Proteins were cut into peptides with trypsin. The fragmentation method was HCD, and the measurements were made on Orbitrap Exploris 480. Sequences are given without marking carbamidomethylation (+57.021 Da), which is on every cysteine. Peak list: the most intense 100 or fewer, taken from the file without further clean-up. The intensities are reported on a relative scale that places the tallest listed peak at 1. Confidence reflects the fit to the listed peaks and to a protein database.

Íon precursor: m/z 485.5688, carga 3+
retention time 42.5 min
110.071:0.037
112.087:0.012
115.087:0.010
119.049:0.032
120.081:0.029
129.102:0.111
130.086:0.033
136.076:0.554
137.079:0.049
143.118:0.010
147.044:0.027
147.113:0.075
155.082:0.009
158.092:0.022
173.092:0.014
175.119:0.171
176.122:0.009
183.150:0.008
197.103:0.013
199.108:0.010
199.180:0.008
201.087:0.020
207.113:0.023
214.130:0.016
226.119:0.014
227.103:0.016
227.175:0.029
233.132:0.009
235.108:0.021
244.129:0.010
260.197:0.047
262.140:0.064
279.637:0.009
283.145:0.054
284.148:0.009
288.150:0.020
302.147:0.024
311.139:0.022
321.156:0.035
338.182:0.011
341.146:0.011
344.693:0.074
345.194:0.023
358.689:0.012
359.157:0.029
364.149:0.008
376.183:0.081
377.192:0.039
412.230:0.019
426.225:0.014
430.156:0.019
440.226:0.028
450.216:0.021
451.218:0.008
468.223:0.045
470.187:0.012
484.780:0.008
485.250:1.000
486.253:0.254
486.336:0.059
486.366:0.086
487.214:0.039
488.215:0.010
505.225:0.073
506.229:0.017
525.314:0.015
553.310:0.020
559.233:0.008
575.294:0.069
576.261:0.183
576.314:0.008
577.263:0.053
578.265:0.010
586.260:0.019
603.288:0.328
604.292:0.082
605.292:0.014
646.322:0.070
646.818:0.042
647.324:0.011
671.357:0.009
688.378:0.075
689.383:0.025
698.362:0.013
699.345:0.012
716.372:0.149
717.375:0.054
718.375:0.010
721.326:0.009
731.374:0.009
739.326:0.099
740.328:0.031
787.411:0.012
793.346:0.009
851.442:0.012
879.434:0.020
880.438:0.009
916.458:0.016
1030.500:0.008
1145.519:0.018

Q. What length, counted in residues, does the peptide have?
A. 12 amino acid residues.

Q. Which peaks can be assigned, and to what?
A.
147.113 → y1
262.140 → y2
376.183 → y3
505.225 → y4
576.261 → y5
739.326 → y6
646.322 → y11^2
377.192 → b3
603.288 → b5
302.147 → b5^2
716.372 → b6
358.689 → b6^2
879.434 → b7
440.226 → b7^2
129.102 → y1-18
130.086 → y1-17
244.129 → y2-18
359.157 → y3-17
487.214 → y4-18
559.233 → y5-17
586.260 → b5-17
698.362 → b6-18
699.345 → b6-17
575.294 → a5
688.378 → a6
851.442 → a7
173.092 → internal AE-28
199.108 → internal PE-28
201.087 → internal AE
207.113 → internal YA-28
214.130 → internal GR
227.103 → internal PE
235.108 → internal YA
364.149 → internal YAE
430.156 → internal AEND
112.087 → imm. R-17
136.076 → imm. Y
137.079 → imm. Y M+1
488.215 → y4-18 M+1
506.229 → y4 M+1
577.263 → y5 M+1
578.265 → y5 M+2
604.292 → b5 M+1
605.292 → b5 M+2
646.818 → y11^2 M+1
647.324 → y11^2 M+2
689.383 → a6 M+1
717.375 → b6 M+1
718.375 → b6 M+2
740.328 → y6 M+1
880.438 → b7 M+1

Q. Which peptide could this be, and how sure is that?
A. YGRPEIYAENDK
How sure: confident, 99%
Runners-up: none